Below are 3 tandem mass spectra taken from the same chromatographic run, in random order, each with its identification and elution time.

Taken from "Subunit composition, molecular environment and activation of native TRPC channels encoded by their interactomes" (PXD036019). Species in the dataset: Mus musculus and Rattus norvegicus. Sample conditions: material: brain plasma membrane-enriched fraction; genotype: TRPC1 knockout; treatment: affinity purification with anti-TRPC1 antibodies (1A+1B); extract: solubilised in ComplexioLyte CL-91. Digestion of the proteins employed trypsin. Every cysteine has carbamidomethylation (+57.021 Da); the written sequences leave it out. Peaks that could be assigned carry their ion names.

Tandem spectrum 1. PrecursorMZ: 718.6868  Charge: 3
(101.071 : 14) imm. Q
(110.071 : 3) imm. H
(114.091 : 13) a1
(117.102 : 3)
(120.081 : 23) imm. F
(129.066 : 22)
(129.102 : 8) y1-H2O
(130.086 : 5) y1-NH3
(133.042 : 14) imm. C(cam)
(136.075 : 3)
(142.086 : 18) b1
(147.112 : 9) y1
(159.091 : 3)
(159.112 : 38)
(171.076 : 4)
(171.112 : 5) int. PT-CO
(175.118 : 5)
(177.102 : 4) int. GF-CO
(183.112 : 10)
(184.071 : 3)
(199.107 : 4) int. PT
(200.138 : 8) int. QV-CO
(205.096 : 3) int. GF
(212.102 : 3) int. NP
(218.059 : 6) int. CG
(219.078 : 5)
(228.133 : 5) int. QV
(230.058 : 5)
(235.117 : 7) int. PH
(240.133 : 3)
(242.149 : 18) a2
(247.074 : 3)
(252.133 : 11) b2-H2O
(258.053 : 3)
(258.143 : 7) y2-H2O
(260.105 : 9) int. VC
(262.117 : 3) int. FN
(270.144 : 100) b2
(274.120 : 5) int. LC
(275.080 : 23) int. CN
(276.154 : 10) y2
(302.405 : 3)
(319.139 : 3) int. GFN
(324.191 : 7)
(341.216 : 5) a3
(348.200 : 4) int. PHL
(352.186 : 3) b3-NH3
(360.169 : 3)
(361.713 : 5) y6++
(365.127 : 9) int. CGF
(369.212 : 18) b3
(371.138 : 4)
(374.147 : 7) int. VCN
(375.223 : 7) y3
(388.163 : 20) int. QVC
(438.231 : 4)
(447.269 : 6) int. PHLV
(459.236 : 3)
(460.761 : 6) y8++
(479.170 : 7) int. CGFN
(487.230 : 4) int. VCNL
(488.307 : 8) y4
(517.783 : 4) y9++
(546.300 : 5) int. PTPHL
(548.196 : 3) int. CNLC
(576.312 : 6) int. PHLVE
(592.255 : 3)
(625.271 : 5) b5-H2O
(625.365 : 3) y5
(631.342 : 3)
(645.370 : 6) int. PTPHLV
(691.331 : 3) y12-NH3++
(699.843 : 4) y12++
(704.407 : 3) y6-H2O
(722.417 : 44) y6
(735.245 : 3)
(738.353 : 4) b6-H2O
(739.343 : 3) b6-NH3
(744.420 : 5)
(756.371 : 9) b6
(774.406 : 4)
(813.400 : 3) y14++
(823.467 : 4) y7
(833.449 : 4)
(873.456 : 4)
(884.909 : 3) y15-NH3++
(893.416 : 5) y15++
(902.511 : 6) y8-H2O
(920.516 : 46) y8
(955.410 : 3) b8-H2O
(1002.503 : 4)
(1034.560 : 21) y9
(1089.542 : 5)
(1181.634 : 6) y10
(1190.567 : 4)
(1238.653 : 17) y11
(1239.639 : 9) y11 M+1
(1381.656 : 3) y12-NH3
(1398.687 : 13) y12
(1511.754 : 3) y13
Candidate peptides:
- (fo)-LQVCNLCGFNPTPHLVEK	0.85
- something unlisted	0.15
tR = 69.6 min

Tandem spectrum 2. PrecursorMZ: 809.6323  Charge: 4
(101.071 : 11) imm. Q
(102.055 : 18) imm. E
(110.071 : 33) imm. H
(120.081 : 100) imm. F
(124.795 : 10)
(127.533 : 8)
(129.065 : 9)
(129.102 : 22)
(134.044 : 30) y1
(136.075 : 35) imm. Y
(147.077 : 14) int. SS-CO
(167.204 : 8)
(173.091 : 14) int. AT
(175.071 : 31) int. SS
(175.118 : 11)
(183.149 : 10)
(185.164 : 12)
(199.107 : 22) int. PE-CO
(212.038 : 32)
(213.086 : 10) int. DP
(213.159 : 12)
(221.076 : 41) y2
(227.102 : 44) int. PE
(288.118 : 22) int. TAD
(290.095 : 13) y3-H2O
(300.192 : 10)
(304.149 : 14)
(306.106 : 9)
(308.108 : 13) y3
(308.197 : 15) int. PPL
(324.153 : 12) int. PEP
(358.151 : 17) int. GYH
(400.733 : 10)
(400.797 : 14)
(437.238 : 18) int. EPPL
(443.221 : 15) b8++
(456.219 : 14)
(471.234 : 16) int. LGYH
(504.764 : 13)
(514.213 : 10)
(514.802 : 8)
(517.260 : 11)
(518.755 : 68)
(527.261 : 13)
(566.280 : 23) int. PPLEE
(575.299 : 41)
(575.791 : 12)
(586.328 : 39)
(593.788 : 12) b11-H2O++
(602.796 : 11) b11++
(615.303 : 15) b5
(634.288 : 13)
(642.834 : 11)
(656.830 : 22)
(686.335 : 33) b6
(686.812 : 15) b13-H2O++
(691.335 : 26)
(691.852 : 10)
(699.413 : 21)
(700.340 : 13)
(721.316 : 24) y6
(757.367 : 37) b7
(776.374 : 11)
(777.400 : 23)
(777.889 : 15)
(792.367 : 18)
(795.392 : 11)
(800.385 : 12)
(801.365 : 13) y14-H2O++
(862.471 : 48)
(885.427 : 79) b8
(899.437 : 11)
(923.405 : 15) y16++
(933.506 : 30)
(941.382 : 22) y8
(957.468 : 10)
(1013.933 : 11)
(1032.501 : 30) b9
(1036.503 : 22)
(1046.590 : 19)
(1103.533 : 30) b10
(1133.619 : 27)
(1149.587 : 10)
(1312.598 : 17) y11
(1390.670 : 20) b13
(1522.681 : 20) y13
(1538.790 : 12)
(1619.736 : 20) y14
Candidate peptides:
- KEIEDAAQFATADPEPPLEELGYHIYSSD	0.99
tR = 73.1 min

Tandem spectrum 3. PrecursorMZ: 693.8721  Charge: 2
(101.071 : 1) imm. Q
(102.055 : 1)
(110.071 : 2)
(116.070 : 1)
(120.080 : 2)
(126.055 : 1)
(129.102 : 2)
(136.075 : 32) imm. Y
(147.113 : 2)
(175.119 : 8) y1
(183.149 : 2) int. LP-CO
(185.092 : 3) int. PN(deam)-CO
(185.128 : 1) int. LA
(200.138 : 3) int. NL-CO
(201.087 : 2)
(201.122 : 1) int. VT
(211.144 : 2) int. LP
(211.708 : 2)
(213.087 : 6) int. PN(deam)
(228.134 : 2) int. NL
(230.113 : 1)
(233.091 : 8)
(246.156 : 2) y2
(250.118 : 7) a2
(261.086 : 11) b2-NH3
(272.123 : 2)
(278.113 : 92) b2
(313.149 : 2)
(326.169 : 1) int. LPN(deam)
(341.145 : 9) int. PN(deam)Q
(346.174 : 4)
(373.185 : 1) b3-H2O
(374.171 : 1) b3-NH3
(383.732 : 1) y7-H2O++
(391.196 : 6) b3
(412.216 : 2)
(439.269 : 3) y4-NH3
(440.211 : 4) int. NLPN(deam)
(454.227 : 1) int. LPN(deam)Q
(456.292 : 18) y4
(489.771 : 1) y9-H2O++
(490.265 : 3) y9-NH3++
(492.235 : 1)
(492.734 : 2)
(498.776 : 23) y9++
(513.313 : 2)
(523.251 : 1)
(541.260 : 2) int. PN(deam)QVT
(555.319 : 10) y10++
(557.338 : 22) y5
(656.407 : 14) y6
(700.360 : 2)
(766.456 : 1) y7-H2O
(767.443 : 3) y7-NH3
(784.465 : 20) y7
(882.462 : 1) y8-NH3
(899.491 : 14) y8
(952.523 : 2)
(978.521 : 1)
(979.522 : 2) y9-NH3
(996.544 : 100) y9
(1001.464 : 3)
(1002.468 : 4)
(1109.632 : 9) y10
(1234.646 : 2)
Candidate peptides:
- YNLPN(deam)QVTPLAR	0.99
tR = 54.3 min